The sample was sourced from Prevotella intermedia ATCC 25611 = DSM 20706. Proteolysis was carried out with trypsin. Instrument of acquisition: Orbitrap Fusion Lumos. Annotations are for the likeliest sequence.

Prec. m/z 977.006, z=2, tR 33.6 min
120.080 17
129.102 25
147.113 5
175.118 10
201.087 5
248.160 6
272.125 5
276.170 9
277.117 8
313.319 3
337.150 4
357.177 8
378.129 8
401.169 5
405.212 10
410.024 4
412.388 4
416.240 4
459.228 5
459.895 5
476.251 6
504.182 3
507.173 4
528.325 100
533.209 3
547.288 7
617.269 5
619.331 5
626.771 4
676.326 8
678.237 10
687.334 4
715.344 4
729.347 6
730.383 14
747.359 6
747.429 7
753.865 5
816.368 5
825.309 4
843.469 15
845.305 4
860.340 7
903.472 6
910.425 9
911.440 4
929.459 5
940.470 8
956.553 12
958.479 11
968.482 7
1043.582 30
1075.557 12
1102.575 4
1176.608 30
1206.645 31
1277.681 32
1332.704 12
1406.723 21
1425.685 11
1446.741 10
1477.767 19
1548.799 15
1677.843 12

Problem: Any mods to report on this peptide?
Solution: No modification to report.

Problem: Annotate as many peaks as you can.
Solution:
y1 175.118
y4 528.325
y6 730.383
y7 843.469
y8 956.553
y9 1043.582
y10 1206.645
y11 1277.681
y12 1406.723
y13 1477.767
y14 1548.799
y15 1677.843
y16++ 903.472
b2 276.170
b3 405.212
b4 476.251
b5 547.288
b6 676.326
b7 747.359
b8 910.425
b13 1425.685
b4-NH3 459.228
int(EA) 201.087
int(EAA) 272.125
int(EAAE) 401.169
imm(F) 120.080

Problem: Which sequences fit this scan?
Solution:
1. FKEAAEAYSILSDPQKR (very strong, 99%)

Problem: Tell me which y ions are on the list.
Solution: y1, y4, y6, y7, y8, y9, y10, y11, y12, y13, y14, y15 and y16.

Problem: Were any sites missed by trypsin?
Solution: n = 2; after K2 and K16.

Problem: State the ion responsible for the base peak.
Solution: Peak m/z 528.325 -> y4: the last 4 residues (PQKR), charge 1+.

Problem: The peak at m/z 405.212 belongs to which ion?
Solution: m/z: 405.212 | Ion: b3 | Description: the first 3 residues (FKE), charge 1+